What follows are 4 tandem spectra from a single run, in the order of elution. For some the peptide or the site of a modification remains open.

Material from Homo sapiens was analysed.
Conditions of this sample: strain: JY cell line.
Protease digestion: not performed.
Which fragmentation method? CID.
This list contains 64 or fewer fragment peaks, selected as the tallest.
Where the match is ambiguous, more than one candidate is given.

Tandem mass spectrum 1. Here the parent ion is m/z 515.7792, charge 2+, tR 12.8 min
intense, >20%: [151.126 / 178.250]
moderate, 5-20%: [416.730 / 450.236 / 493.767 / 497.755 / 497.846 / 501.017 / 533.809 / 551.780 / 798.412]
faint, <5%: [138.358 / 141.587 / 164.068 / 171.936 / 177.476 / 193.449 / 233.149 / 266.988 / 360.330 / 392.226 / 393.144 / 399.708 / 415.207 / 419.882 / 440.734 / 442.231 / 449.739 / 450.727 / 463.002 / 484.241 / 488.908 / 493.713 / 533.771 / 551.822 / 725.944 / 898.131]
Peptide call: not identified

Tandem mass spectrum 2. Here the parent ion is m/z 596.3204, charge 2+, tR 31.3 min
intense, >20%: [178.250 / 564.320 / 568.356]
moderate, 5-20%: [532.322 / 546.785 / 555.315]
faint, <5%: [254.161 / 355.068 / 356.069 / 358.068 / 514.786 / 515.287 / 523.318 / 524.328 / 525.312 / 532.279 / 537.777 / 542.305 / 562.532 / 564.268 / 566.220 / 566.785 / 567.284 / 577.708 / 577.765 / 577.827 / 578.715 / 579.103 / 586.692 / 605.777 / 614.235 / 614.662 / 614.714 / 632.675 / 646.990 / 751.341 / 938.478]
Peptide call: unassigned

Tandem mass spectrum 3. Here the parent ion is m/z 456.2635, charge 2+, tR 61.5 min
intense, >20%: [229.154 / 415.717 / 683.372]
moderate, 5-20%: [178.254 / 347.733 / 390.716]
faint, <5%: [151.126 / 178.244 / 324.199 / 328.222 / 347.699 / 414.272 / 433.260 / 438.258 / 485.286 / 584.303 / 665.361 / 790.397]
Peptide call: APSGSLAVPL
Probability correct: 40%
Other possibilities: SAPQSLVPL (20%)
The evidence is split between these peptides.
Fragment matches for the first candidate: 229.154 = y2; 328.222 = y3; 584.303 = b7; 683.372 = b8; 665.361 = b8-18

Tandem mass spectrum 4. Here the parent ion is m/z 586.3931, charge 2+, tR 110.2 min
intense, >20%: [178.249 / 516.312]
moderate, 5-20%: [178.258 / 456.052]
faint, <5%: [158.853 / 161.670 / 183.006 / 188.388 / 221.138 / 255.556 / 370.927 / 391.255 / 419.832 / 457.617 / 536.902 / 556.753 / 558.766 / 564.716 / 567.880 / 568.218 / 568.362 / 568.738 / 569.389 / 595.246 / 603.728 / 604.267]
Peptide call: no peptide assigned